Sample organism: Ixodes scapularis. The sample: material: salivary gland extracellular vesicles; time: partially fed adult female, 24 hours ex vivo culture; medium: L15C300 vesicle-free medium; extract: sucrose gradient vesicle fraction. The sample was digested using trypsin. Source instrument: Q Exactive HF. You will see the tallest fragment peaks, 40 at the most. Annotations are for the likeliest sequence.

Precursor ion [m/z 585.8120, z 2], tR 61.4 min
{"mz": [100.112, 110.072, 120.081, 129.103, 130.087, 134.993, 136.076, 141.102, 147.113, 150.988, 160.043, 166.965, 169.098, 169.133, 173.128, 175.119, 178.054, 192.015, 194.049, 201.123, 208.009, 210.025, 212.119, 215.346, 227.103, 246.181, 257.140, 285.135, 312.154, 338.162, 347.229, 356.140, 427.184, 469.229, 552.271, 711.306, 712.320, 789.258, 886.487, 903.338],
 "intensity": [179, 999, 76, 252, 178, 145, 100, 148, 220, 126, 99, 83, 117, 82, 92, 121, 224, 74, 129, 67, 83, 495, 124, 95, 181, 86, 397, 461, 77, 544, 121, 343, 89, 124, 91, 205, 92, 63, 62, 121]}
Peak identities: 147.113 -> y1 | 246.181 -> y2 | 347.229 -> y3 | 886.487 -> y8 | 285.135 -> b2 | 711.306 -> b6 | 129.103 -> y1-H2O | 130.087 -> y1-NH3 | 338.162 -> b3-H2O | 257.140 -> a2 | 141.102 -> internal-AP-CO | 169.098 -> internal-AP | 173.128 -> internal-TV-CO | 201.123 -> internal-TV | 227.103 -> internal-PE | 427.184 -> internal-APEE | 469.229 -> internal-PEEI | 110.072 -> immonium H | 120.081 -> immonium F
Call: HFAPEEITVK - 0.95
PTMs: none
Calculated monoisotopic mass: 1169.6081 Da
Mass error: +1.2 ppm
Bond coverage: 5 of 9
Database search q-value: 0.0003
Stretches of unproven order: H1-F2, A3-E6